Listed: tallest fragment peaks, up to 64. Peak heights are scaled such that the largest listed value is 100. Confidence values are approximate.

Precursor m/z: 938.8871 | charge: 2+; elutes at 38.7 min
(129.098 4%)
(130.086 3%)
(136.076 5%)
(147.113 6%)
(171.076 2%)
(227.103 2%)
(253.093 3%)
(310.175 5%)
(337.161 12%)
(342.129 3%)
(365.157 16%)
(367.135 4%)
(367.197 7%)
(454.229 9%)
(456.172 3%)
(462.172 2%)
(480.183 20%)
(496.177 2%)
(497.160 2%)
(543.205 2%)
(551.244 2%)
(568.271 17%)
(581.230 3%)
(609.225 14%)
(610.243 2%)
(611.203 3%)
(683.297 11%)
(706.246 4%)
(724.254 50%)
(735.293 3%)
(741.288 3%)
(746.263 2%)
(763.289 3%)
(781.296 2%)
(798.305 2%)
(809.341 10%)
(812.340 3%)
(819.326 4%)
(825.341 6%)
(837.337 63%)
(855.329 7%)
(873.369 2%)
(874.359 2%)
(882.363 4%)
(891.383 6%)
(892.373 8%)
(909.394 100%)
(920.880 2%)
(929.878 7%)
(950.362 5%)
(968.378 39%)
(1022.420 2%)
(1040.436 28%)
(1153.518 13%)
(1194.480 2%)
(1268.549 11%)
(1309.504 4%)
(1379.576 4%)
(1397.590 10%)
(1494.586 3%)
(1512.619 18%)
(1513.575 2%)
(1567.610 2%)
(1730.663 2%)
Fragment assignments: 130.09 -> y1-NH3+, 136.08 -> imm. Y, 147.11 -> y1+, 171.08 -> b2+, 227.10 -> internal-PE, 253.09 -> internal-HD, 310.18 -> y2+, 337.16 -> a4+, 342.13 -> internal-PED, 365.16 -> b4+, 367.14 -> internal-GGHD, 367.20 -> y3+, 454.23 -> y4+, 456.17 -> internal-PEDN, 462.17 -> b5-H2O+, 480.18 -> b5+, 497.16 -> internal-HDED, 543.21 -> internal-PEDNS, 551.24 -> y5-NH3+, 568.27 -> y5+, 581.23 -> a6+, 609.23 -> b6+, 683.30 -> y6+, 706.25 -> b7-H2O+, 724.25 -> b7+, 809.34 -> a8+, 812.34 -> y7+, 819.33 -> b8-H2O+, 825.34 -> y14++, 837.34 -> b8+, 882.36 -> y16++, 891.38 -> y8-H2O+, 892.37 -> y8-NH3+, 909.39 -> y8+, 929.88 -> precursor-H2O++, 950.36 -> b9-H2O+, 968.38 -> b9+, 1022.42 -> y9-H2O+, 1040.44 -> y9+, 1153.52 -> y10+, 1194.48 -> b11+, 1268.55 -> y11+, 1309.50 -> b12+, 1379.58 -> y12-H2O+, 1397.59 -> y12+, 1512.62 -> y13+, 1567.61 -> b15+, 1730.66 -> b16+
Call: [Acetyl]-AGGHDEDLMPEDNSGYK
How sure: very strong, 99%
Other contenders: n/a
Modifications: acetylation on the N-terminus; Elemental formula: C77H113N21O32S; Monoisotopic mass: 1875.7581 Da; Intensity explained: 93%; Backbone bonds with an ion: 16 of 16; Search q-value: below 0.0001; Source protein: Rho GDP-dissociation inhibitor (SMACR_04679, A0A8S8ZS16); Residues: 2-18; Neutral mass: 1875.760 Da; Residues the ladder does not order: none

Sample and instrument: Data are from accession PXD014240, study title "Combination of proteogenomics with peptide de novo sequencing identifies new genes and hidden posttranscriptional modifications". The sample derives from Sordaria macrospora. Proteogenomics study refining the genome annotation of the model fungus Sordaria macrospora by combining database searches, six-frame translation and de novo peptide sequencing. Wild-type mycelium was grown in different media (BMM, CM, SWG) and for different times (2 to 7 days) to cover developmental and physiological states, including detection of A-to-I RNA editing events. Experimental condition: strain: R19027 (wild type); genotype: wild type; genome: PRJNA391581; material: mycelium; time: 7 days; medium: BMM liquid medium; method: trypsin digestion, pH 8. The proteins underwent trypsin digestion.